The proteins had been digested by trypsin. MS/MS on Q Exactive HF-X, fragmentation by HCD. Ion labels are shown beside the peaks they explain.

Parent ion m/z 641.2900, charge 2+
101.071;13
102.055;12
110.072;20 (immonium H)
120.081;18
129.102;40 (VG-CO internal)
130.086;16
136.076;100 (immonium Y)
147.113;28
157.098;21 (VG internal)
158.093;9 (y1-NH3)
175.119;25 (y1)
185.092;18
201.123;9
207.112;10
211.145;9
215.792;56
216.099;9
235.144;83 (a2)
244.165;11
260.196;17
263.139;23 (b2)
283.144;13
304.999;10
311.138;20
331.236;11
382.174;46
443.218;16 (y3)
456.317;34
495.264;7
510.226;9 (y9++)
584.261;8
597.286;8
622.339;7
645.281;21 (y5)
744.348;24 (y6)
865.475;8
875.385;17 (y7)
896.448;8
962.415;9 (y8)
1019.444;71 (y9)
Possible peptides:
1) YVGSMVSDMHR	confident, 99%
Chemical formula: C53H84N16O17S2; Mass error: +1.0 ppm; Intensity explained: 55%; Backbone bonds with an ion: 7 of 10; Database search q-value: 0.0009; Stretches of unproven order: Y1-V2, S7-D8, M9-H10